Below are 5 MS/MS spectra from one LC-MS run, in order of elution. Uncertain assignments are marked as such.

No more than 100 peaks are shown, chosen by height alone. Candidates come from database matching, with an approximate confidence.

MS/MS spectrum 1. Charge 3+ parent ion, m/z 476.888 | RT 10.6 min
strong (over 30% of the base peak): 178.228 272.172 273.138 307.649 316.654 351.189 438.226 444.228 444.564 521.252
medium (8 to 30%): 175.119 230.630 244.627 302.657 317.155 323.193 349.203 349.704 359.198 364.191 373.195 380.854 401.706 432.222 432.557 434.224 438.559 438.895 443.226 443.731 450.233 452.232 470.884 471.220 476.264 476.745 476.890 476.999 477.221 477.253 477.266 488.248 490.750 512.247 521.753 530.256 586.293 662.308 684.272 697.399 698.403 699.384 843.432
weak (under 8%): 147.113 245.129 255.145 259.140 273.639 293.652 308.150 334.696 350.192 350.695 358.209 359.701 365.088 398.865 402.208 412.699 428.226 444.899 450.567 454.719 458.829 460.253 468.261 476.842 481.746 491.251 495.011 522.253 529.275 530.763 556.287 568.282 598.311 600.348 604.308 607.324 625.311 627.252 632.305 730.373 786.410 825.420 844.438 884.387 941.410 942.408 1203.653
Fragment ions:
ion	m/z
y2	272.17
b6^2	316.65
b3	351.19
p-98^3	444.23
b5^2	273.14
p-98^3 isotope	444.56
b6-18^2	307.65
y6-98	586.29
b4^2	244.63
b11-98^2	530.26
b7-18^2	364.19
b7^2	373.20
b8^2	401.71
b4	488.25
p^3	476.89
b6^2 isotope	317.16
p-18^3 isotope	471.22
p^3 isotope	477.22
y6	684.27
b9-18^2	443.23
b9^2	452.23
y7-98	699.38
y10-98^2	490.75
y9-98	843.43
p-18^3	470.88
a3	323.19
y1	175.12
b9-18^2 isotope	443.73
y8-98	786.41
b6	632.31
y4-98	428.23
b8^2 isotope	402.21
y5-98	529.28
b11-98^2 isotope	530.76
b4^2 isotope	245.13
y7-98^2	350.19
a4	460.25
y5	627.25
b5^2 isotope	273.64
y9-98 isotope	844.44
y8	884.39
y2-17	255.15
y7-98^2 isotope	350.70
p-98^3 2nd isotope	444.90
y9 isotope	942.41
a6	604.31
y10-98^2 isotope	491.25
b6-18^2 isotope	308.15
y9	941.41
y6-98^2	293.65
Proposed sequence: RGHHGSLGTSS[Phospho]PR
P(correct): 0.70
Competing matches: RGHHGSLGTS[Phospho]SPR (confidence 0.25)
Taxon: Mus musculus

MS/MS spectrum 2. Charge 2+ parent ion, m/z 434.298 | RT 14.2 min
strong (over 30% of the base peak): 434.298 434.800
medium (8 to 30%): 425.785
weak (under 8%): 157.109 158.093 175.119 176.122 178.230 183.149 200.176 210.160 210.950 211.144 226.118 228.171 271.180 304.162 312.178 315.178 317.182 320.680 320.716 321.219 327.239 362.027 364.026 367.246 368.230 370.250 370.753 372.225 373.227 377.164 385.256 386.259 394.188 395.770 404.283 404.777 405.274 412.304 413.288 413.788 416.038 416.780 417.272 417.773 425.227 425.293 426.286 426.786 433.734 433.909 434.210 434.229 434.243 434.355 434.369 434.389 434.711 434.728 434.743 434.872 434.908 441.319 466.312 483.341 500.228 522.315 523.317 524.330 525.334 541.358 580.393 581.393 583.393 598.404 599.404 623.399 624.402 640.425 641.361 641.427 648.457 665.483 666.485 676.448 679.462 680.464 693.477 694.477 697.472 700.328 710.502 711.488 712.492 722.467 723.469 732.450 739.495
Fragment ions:
ion	m/z
p^2	434.30
p-17^2	425.79
y5-17	623.40
p-17^2 isotope	426.29
y1	175.12
y6-17	722.47
b6	693.48
a6	665.48
y3	385.26
y5-17 isotope	624.40
y6-17 isotope	723.47
b4	483.34
y4-17	524.33
y6^2	370.25
b6 isotope	694.48
p-18^2	425.29
y5	640.43
b5	580.39
a6 isotope	666.49
y5^2	320.72
b2	228.17
y3-17	368.23
y6^2 isotope	370.75
b2-17	211.14
y6	739.50
b6-17	676.45
b4-17	466.31
a2	200.18
y5 isotope	641.43
y1-18	157.11
y1-17	158.09
y3 isotope	386.26
b2-18	210.16
y4	541.36
b5 isotope	581.39
y5^2 isotope	321.22
y3-18	367.25
b3	327.24
p-17^2 2nd isotope	426.79
y1 isotope	176.12
y4-17 isotope	525.33
y4^2	271.18
Proposed sequence: KVVRPLR
P(correct): 0.99
Competing matches: none
Taxon: Mus musculus; Specificity: one end was not made by the enzyme

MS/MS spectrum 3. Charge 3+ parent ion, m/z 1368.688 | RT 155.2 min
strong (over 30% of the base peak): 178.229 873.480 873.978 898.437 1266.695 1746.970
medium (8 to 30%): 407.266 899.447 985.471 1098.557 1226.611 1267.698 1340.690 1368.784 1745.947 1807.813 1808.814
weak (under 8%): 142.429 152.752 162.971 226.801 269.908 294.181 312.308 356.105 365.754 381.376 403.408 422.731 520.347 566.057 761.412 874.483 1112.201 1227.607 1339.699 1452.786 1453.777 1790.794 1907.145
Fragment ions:
ion	m/z
y9	898.44
y17^2 isotope	873.98
y17^2	873.48
y17	1745.95
y10	985.47
y9 isotope	899.45
y12	1226.61
b16 isotope	1808.81
y11	1098.56
internal PPVL	407.27
b16	1807.81
y13	1339.70
b16-17	1790.79
y14 isotope	1453.78
y14	1452.79
y12 isotope	1227.61
y17^2 2nd isotope	874.48
internal PPVLI	520.35
internal PPV	294.18
Proposed sequence: EASSPPTHIQLQEEMEPVEGPAPPVLIQLSPPNTDAGAR at M+1
P(correct): 0.60
Competing matches: something unlisted (confidence 0.40)

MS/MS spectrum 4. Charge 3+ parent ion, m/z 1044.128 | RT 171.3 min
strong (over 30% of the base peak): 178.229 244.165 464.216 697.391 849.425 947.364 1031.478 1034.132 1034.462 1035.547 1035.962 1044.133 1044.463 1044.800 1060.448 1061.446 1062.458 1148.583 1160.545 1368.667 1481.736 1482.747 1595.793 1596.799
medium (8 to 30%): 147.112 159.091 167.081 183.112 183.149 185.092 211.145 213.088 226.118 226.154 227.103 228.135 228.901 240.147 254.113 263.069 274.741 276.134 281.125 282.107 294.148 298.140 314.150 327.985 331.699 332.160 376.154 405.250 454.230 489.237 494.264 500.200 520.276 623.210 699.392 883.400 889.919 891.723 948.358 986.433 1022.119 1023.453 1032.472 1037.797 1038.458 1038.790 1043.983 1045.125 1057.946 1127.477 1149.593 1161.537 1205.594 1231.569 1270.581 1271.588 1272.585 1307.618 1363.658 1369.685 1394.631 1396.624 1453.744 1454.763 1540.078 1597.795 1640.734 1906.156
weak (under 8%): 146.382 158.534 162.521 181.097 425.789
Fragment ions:
ion	m/z
b8	1060.45
y2	244.17
y6	697.39
b8 isotope	1061.45
b7	947.36
b8 2nd isotope	1062.46
y10	1160.55
y11	1307.62
b10 isotope	1271.59
b10	1270.58
internal PQVE	454.23
y1	147.11
b10 2nd isotope	1272.59
b4	520.28
b3	405.25
y2-18	226.15
Proposed sequence: KLYDYC[Methylthio]DIPLC[Methylthio]ASASSFEC[Methylthio]GKPQVEPK at M+1
P(correct): 0.90
Competing matches: none
Taxon: Mus musculus

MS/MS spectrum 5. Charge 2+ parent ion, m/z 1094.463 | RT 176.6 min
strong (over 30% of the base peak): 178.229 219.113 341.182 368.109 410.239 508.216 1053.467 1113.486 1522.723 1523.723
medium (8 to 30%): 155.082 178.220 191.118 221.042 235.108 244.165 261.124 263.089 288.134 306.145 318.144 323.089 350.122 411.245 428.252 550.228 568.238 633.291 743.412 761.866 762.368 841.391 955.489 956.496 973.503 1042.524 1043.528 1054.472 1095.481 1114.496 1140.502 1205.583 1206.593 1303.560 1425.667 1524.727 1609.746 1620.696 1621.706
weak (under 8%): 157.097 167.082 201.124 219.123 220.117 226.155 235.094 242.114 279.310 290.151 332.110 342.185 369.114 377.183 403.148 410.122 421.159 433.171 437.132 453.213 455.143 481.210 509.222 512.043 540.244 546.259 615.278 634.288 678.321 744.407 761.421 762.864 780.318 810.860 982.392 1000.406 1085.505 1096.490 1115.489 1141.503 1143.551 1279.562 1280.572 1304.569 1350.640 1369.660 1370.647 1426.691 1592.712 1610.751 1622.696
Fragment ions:
ion	m/z
y4-98	410.24
b2	219.11
y14-98	1522.72
b3	368.11
y14-98 isotope	1523.72
y4	508.22
y9	1053.47
internal PGY	318.14
y9-98	955.49
y11-98	1205.58
y10	1140.50
a2	191.12
y14	1620.70
y2	244.17
y14 isotope	1621.71
internal C[Methylthio]LS	350.12
y10-98	1042.52
internal C[Methylthio]L	263.09
y4-98 isotope	411.25
internal AC[Methylthio]	221.04
y11-98 isotope	1206.59
y9 isotope	1054.47
internal PGYYS	568.24
y7	841.39
y9-98 isotope	956.50
y14-98^2	761.87
y15-98	1609.75
y11	1303.56
y10-98 isotope	1043.53
y7-98	743.41
y14-98 2nd isotope	1524.73
y14-98^2 isotope	762.37
y13-98	1425.67
internal PG	155.08
b3 isotope	369.11
y6	678.32
b2 isotope	220.12
y10 isotope	1141.50
internal LS	201.12
internal C[Methylthio]L-28	235.09
y14 2nd isotope	1622.70
internal AC[Methylthio]LS	421.16
y15-98 isotope	1610.75
y4 isotope	509.22
internal C[Methylthio]LS-18	332.11
y11 isotope	1304.57
y14-98^2 2nd isotope	762.86
internal SPG	242.11
internal PDYG	433.17
y2-18	226.16
internal PDYGI	546.26
internal PGYY	481.21
y14^2	810.86
Proposed sequence: FAC[Methylthio]LSPGYYSPDYGIPS[Phospho]PK
P(correct): 0.99
Competing matches: none
Taxon: Mus musculus

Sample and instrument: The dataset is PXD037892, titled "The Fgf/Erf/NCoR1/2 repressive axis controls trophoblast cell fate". The sample originates from Mus musculus. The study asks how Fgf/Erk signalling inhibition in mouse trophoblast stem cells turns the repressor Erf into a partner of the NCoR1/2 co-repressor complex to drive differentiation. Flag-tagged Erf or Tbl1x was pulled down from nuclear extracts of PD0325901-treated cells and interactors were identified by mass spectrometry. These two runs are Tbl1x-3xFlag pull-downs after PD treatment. Sample details: strain: TSGFP trophoblast stem cell line; material: trophoblast stem cells; genotype: Tbl1x-3xFlag overexpression; treatment: PD0325901; dose: 3 µM; extract: anti-FLAG co-immunoprecipitation of nuclear extract, on-bead digest; method: Orbitrap Fusion Lumos. Digestion protease: trypsin. The peptide ions were fragmented by HCD.